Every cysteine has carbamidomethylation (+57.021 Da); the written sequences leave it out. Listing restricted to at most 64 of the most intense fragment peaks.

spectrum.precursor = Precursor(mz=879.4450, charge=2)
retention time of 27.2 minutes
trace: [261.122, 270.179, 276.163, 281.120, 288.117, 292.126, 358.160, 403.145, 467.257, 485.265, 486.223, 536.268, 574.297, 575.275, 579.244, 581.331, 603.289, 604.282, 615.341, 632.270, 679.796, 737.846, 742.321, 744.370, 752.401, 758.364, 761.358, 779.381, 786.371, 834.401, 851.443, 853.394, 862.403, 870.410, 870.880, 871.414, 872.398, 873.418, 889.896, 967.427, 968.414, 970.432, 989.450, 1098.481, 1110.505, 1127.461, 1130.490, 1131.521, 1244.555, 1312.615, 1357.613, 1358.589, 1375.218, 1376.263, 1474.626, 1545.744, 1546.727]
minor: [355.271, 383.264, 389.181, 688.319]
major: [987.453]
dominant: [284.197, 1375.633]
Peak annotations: {"603.289": "y5", "761.358": "y7 +AS", "987.453": "y9 +PE", "1375.633": "y12 +PYQ", "688.319": "y12(2+)", "737.846": "y13(2+) +V", "1545.744": "y14 +A", "284.197": "b3 +IVA", "383.264": "b4 +V", "872.398": "y8-18", "970.432": "y9-17", "1098.481": "y10-17", "1357.613": "y12-18", "355.271": "a4", "261.122": "PY internal", "270.179": "VAV internal", "288.117": "EAS internal", "389.181": "PYQ internal"}
Match: IVAVPYQPEASGHYNL [very likely, 90%]
Matched intensity: 65%; Source protein: Regulator of nucleoside diphosphate kinase (rnk, Q1D5H4); Location: 123-138; Residues the ladder does not order: I1-V2, P5-Q7, P8-E9, A10-S11, G12-L16

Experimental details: This sample is of Myxococcus xanthus DK 1622 origin. Conditions of this sample: strain: DK1622 background; material: cells. Protease: trypsin. The peptide ions were fragmented by HCD; the mass spectrometer was Orbitrap Exploris 480.